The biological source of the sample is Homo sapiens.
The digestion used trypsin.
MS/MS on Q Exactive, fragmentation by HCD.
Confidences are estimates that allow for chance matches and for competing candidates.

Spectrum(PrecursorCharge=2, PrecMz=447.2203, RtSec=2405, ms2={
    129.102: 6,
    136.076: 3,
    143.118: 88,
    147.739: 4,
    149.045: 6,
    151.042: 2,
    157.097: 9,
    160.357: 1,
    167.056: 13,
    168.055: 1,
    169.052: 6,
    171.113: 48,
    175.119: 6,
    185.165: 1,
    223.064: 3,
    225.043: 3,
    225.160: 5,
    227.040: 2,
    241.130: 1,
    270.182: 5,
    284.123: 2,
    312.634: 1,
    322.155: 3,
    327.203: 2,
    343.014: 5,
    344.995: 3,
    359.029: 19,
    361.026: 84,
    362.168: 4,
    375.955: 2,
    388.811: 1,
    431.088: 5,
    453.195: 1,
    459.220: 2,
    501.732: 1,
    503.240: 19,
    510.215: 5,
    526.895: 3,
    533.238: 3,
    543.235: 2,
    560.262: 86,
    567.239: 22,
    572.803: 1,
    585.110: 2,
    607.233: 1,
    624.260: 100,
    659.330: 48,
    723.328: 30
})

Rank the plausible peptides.
  GIVGGGMM(ox)R, 90%
  GIVGGGM(ox)MR, 5%

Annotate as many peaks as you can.
| m/z | ion |
|---|---|
| 624.260 | y6 |
| 143.118 | a2 |
| 560.262 | y6-64 |
| 171.113 | b2 |
| 659.330 | y7-64 |
| 723.328 | y7 |
| 567.239 | y5 |
| 503.240 | y5-64 |
| 157.097 | internal VG |
| 175.119 | y1 |
| 129.102 | internal VG-28 |
| 270.182 | b3 |
| 510.215 | y4 |
| 362.168 | y7^2+ |
| 322.155 | y2 |
| 327.203 | b4 |
| 284.123 | y5^2+ |
| 312.634 | y6^2+ |
| 607.233 | y6-17 |
| 453.195 | y3 |

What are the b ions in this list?
b2, b3 and b4.